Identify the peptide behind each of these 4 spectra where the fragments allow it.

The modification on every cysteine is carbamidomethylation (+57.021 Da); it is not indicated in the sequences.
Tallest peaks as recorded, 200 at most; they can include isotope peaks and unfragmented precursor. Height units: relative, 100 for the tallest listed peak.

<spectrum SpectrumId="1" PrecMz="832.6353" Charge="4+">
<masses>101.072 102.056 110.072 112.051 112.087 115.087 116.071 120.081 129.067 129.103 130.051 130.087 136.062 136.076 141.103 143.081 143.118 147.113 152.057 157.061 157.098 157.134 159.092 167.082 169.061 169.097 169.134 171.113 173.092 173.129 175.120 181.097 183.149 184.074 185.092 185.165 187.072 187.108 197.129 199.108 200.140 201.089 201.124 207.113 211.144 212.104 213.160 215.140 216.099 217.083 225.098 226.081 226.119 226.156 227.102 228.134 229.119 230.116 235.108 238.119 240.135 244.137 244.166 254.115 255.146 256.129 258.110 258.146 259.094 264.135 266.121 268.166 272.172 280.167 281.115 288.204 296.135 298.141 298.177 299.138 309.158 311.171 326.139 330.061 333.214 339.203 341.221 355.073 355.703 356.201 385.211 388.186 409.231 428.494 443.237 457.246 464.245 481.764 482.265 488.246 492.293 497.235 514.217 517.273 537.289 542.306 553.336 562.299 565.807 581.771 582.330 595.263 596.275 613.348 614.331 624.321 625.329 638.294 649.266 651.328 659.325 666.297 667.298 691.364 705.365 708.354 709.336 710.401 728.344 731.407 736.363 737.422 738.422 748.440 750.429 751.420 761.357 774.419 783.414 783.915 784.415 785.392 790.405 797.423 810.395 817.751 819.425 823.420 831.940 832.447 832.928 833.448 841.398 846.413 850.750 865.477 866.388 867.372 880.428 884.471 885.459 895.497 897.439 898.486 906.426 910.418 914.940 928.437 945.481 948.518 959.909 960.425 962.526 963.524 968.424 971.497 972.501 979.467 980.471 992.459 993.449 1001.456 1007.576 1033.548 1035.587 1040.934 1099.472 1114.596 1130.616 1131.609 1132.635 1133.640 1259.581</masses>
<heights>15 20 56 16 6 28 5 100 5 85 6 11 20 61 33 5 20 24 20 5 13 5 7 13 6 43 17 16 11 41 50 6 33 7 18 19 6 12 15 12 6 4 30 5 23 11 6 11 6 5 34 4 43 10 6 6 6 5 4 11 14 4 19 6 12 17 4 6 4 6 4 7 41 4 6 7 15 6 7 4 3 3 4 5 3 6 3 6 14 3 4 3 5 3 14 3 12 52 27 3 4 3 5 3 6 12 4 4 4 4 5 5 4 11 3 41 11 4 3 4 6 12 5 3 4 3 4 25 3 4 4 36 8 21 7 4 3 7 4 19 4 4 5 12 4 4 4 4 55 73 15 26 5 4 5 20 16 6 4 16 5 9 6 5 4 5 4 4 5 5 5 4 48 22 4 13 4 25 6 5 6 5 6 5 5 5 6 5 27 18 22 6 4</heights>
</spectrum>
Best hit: SHAGQNAAELPNSPQHDTY[+79.9663]VPAPQLSQHPR (prob. 0.55) or SHAGQNAAELPNS[+79.9663]PQHDTYVPAPQLSQHPR (prob. 0.30) or another sequence or form (prob. 0.15)
Source protein: Stress response protein nst1 (nst1, Q7S8V3); Measured neutral mass: 3326.512 Da
Matched peaks (first sequence):
mz,ion
101.07,Q immonium
102.06,E immonium
110.07,H immonium
112.09,R-NH3 immonium
136.08,Y immonium
175.12,y1
225.10,b2
255.15,y2-NH3
268.17,internal VPA
272.17,y2
296.14,b3
299.14,internal PNS
339.20,internal PQL
385.21,internal AAEL
409.23,y3
481.76,y8++
482.27,y8++ 13C
517.27,y9++
537.29,y4
565.81,y10++
595.26,b6
624.32,y5
625.33,y5 13C
649.27,b7-NH3
666.30,b7
667.30,b7 13C
728.34,y12-NH3++
737.42,y6
738.42,y6 13C
865.48,y7
866.39,b9
928.44,b18++
945.48,y8-NH3
962.53,y8
963.52,y8 13C
979.47,b10
980.47,b10 13C
992.46,y26+++
1033.55,y9
1040.93,b19-H2O++
1099.47,b20++
1130.62,y10
1259.58,b13-H2O

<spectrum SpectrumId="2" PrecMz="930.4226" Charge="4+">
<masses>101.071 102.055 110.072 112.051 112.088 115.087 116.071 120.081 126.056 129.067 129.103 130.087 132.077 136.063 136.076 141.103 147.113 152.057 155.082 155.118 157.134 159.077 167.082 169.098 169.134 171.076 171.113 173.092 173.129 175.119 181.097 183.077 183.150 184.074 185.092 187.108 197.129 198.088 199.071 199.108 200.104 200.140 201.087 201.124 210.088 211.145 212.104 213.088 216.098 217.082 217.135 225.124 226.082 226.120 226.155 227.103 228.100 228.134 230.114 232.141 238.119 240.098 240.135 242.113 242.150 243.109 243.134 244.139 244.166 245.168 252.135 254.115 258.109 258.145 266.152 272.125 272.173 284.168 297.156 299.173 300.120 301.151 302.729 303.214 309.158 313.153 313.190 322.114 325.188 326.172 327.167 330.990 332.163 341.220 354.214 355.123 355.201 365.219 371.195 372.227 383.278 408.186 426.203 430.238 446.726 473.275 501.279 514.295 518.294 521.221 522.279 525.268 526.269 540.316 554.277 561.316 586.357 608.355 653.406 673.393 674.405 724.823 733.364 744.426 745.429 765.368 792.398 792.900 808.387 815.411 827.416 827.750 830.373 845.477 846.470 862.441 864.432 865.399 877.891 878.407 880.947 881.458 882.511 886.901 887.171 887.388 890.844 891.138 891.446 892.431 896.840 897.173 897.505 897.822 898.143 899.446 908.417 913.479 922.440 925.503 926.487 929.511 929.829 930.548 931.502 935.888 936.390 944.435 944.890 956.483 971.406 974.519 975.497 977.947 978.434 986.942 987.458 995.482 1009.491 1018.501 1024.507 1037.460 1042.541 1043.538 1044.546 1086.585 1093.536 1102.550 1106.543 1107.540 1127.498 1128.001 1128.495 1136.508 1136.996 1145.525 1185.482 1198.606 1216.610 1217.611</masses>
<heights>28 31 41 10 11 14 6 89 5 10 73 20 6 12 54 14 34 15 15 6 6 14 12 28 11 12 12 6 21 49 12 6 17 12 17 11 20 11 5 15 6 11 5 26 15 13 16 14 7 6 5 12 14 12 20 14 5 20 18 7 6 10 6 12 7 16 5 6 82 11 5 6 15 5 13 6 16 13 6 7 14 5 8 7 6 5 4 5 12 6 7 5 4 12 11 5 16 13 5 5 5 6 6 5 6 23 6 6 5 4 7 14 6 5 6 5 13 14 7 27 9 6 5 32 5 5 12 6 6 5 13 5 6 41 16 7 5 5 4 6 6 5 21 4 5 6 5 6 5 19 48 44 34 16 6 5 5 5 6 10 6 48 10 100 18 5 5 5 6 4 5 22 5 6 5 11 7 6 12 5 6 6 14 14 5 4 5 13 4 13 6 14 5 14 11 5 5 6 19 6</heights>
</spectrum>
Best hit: ASS[+79.9663]VGGETDHHRPATATDAETESINQETASITQPK picked at isotope +2 (prob. 0.35) or ASSVGGETDHHRPAT[+79.9663]ATDAETESINQETASITQPK picked at isotope +2 (prob. 0.20) or ASSVGGET[+79.9663]DHHRPATATDAETESINQETASITQPK picked at isotope +2 (prob. 0.15) or ASSVGGETDHHRPATAT[+79.9663]DAETESINQETASITQPK picked at isotope +2 (prob. 0.15) or another sequence or form (prob. 0.15)
Measured neutral mass: 3717.661 Da (M+2 peak)
Matched peaks (first sequence):
mz,ion
101.07,Q immonium
102.06,E immonium
110.07,H immonium
112.09,R-NH3 immonium
129.10,y1-H2O
130.09,y1-NH3
147.11,y1
159.08,b2
226.16,y2-H2O
228.10,b3-H3PO4
228.13,y4-H2O++
244.17,y2
245.17,y2 13C
327.17,b4-H3PO4
354.21,y3-H2O
355.20,y3-NH3
372.23,y3
473.28,y4
586.36,y5
673.39,y6
744.43,y7
745.43,y7 13C
815.41,y15-NH3++
845.48,y8
886.90,b18-H3PO4++
899.45,y25+++
935.89,b18++
936.39,b18++ 13C
971.41,b19++
974.52,y9
986.94,b20-H3PO4++
1037.46,b21-H3PO4++
1185.48,b23-H2O++
1198.61,y11-H2O
1216.61,y11
1217.61,y11 13C

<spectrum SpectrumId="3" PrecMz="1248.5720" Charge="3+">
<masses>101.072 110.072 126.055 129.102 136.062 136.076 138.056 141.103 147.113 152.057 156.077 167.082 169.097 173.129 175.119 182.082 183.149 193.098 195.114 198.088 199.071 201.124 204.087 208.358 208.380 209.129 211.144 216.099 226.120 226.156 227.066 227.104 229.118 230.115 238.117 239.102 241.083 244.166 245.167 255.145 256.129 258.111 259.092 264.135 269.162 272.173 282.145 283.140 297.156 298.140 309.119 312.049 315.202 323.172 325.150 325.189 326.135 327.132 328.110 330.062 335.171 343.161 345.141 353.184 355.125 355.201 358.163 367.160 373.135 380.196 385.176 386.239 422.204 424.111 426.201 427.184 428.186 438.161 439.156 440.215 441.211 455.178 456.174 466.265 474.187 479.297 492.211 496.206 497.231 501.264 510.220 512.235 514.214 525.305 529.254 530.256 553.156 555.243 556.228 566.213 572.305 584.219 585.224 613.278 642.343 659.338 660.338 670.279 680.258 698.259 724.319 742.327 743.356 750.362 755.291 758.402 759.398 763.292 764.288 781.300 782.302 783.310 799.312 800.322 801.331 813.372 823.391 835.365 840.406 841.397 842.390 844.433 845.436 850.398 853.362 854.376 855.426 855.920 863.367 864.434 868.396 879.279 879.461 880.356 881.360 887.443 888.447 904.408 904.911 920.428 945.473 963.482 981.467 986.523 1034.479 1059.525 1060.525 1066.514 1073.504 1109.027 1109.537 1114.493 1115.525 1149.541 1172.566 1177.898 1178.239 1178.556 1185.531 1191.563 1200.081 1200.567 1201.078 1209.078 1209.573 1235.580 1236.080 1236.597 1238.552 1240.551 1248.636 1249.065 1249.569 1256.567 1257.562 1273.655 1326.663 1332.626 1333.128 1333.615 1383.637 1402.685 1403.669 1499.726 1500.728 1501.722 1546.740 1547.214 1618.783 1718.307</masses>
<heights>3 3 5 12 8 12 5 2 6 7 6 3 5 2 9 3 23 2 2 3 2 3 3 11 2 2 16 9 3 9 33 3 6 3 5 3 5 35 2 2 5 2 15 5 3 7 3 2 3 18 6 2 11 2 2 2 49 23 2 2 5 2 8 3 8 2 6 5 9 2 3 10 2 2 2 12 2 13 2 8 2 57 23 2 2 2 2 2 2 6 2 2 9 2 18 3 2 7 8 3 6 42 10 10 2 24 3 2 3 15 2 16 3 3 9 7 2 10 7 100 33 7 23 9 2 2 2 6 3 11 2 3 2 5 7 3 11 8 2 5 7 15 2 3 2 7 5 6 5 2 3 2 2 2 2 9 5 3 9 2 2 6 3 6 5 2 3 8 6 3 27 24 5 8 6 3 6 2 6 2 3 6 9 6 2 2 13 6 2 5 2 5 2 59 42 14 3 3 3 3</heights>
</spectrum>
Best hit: LPPSASPETTPPSPSPEKEDTDET[+79.9663]INTTTLPCPR picked at isotope +1 (prob. 0.15) or LPPSASPETTPPSPS[+79.9663]PEKEDTDETINTTTLPCPR picked at isotope +1 (prob. 0.10) or LPPSASPETTPPS[+79.9663]PSPEKEDTDETINTTTLPCPR picked at isotope +1 (prob. 0.10) or another sequence or form (prob. 0.65)
Measured neutral mass: 3742.694 Da (M+1 peak)
Matched peaks (first sequence):
mz,ion
175.12,y1
183.15,a2
211.14,b2
255.15,y2-NH3
272.17,y2
466.27,b5
529.25,y4
530.26,y4 13C
642.34,y5
750.36,y13-H3PO4++
844.43,y7
845.44,y7 13C
945.47,y8
963.48,b10-H2O
1059.53,y9
1060.53,y9 13C
1073.50,b21++
1235.58,y22-H3PO4++
1236.08,y22-H3PO4++ 13C
1332.63,y24-H3PO4++
1333.13,y24-H3PO4++ 13C
1499.73,y13-H3PO4
1500.73,y13-H3PO4 13C
1501.72,y13-H3PO4 13C2

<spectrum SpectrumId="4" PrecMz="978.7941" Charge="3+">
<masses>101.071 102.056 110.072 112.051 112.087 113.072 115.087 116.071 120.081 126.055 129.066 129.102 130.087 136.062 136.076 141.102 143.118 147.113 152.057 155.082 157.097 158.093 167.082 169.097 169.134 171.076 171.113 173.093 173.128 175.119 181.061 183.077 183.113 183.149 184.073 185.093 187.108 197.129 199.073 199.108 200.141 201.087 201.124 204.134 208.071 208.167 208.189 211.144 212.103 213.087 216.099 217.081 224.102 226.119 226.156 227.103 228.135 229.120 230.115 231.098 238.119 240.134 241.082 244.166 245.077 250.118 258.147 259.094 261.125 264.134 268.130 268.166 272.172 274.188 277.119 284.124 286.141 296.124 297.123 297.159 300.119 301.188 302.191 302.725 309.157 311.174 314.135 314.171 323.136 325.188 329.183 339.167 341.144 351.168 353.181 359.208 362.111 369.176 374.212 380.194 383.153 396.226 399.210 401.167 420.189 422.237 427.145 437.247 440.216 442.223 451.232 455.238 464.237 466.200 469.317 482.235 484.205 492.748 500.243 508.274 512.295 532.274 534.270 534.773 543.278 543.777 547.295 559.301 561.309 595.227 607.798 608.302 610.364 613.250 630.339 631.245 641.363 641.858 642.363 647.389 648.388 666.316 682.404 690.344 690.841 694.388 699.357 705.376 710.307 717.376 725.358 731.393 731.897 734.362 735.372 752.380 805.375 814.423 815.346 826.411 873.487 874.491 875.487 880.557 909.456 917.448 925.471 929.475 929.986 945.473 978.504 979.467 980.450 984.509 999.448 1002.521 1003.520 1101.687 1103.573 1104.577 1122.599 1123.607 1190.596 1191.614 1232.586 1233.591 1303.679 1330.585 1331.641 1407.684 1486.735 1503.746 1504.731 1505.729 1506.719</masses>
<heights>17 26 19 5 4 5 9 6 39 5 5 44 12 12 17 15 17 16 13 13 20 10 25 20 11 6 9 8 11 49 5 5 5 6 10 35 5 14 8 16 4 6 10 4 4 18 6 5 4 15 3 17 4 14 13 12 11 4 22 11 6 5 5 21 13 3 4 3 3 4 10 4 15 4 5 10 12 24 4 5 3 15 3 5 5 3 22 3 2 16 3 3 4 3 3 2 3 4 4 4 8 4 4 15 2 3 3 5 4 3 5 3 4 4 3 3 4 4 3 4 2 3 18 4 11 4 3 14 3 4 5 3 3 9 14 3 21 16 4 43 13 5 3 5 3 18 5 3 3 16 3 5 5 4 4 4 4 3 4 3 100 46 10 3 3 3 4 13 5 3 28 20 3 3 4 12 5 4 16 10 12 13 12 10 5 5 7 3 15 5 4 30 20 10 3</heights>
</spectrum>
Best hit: S[+79.9663]APALHASPSTTEVPSESTEPEPYLVR picked at isotope +2 (prob. 0.85) or SAPALHAS[+79.9663]PSTTEVPSESTEPEPYLVR picked at isotope +2 (prob. 0.10)
Modified residues: phosphorylation on S1; Calculated monoisotopic mass: 2931.3539 Da; Matched intensity: 35%; Source protein: DUF202 domain-containing protein (NCU07401, V5IPU3); Measured neutral mass: 2933.360 Da (M+2 peak)
Matched peaks (first sequence):
mz,ion
102.06,E immonium
110.07,H immonium
112.09,R-NH3 immonium
136.08,Y immonium
158.09,y1-NH3
175.12,y1
238.12,b3-H3PO4
240.13,internal APA
268.13,internal PST-H2O
274.19,y2
286.14,internal PST
296.12,internal PSE-H2O
309.16,b4-H3PO4
314.14,internal PSE
401.17,internal PSES
422.24,b5-H3PO4
437.25,y7++
451.23,b10-H3PO4++
543.28,y9-H2O++
543.78,y9-H2O++ 13C
559.30,b6-H3PO4
630.34,b7-H3PO4
647.39,y5
648.39,y5 13C
710.31,b7-H2O
717.38,b8-H3PO4
752.38,y13++
814.42,b9-H3PO4
815.35,b8
873.49,y7
874.49,y7 13C
875.49,y7 13C2
945.47,prec-H3PO4+++
984.51,y8-H2O
999.45,b10
1002.52,y8
1003.52,y8 13C
1103.57,y9
1104.58,y9 13C
1190.60,y10
1232.59,b13-H3PO4
1233.59,b13-H3PO4 13C
1330.59,b13
1331.64,b14-H3PO4
1486.74,y13-NH3
1503.75,y13

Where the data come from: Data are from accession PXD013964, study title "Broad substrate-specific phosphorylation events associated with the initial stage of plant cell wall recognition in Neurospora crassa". Source species: Neurospora crassa. The protease here was trypsin. The mass spectrometer used for acquisition was Q Exactive.